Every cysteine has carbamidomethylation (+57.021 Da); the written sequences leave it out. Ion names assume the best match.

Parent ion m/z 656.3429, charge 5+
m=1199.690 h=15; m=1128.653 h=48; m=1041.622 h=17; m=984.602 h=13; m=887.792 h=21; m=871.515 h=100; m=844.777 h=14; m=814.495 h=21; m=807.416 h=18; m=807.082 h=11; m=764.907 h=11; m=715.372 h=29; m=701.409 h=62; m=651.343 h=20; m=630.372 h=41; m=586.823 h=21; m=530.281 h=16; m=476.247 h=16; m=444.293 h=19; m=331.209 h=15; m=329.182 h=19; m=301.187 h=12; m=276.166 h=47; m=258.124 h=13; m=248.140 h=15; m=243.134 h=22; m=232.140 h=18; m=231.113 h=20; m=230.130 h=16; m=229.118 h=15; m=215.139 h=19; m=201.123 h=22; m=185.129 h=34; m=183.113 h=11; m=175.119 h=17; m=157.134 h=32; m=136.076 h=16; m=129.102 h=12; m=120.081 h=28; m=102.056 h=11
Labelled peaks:
175.119  y1
276.166  y2
476.247  y4
530.281  y10(2+)
586.823  y11(2+)
651.343  y12(2+)
715.372  y13(2+)
764.907  y14(2+)
807.082  y21(3+)
844.777  y22(3+)
887.792  y23(3+)
258.124  b2-H2O
248.140  a2
102.056  imm. E
120.081  imm. F
136.076  imm. Y
807.416  y21(3+) iso1
What it could be:
#1 QFLEVELDQAREKYVQELAAVRADAETR: 0.90
Modifications: none | Chemical formula: C142H229N41O48 | Monoisotopic mass: 3276.6739 Da | Backbone bonds with an ion: 11 of 27 | Order not fixed by the main ion series: Q1-V5, D8-Y14, A19-D24, A25-E26

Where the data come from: The biological source of the sample is Homo sapiens. Conditions of this sample: material: peripheral blood mononuclear cells; treatment: inflammatory stimulation; extract: nuclear proteins; method: Q Exactive LC-MS/MS. Protease: trypsin. Method used for fragmentation: HCD.